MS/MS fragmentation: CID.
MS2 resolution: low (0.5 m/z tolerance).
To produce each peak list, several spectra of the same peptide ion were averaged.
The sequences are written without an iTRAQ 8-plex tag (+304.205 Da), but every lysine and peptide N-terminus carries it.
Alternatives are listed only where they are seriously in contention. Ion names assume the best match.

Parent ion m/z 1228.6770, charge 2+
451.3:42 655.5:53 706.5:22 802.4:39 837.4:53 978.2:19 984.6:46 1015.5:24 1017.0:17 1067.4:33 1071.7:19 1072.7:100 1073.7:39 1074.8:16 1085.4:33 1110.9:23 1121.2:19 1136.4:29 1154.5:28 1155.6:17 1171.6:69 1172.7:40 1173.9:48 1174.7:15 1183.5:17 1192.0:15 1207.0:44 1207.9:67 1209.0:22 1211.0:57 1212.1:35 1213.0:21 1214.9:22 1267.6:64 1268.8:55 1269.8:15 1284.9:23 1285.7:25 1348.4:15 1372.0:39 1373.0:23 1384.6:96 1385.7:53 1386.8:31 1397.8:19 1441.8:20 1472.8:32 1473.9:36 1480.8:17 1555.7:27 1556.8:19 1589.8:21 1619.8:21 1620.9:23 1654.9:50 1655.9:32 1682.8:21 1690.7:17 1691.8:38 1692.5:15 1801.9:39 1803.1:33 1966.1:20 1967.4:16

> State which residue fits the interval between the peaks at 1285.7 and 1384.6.
A residue mass of 99.1, that of valine (V), matches the observed gap of 98.9.

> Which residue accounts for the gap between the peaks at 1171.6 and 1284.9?
Gap: 113.3 | Match: leucine or isoleucine (L/I) | Residue mass: 113.1

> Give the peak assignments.
ion	m/z
y1	451.3
y3	655.5
y4	802.4
y6	1015.5
y7	1072.7
y8	1171.6
y9	1284.9
y10	1372.0
y11	1472.8
y12	1619.8
y15	1966.1
b4	706.5
b5	837.4
b6	984.6
b7	1085.4
b9	1285.7
b10	1384.6
b11	1441.8
b12	1555.7
b13	1654.9
b14	1801.9
b7-H2O	1067.4
b8-H2O or y8-NH3	1154.5
y7 13C	1073.7
y10 13C	1373.0
b10 13C	1385.7
y11 13C	1473.9
b12 13C	1556.8
y12 13C	1620.9
b13 13C	1655.9
b14 13C	1803.1

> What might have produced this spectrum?
1. SVTNMFTSIVGNVFGFK, probability 0.99

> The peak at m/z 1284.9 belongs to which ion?
That's y9 at m/z 1284.9, in other words the last 9 residues (IVGNVFGFK), charge 1+.

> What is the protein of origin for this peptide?
Ribulose bisphosphate carboxylase large chain (rbcL, O03042), residues 112 to 128.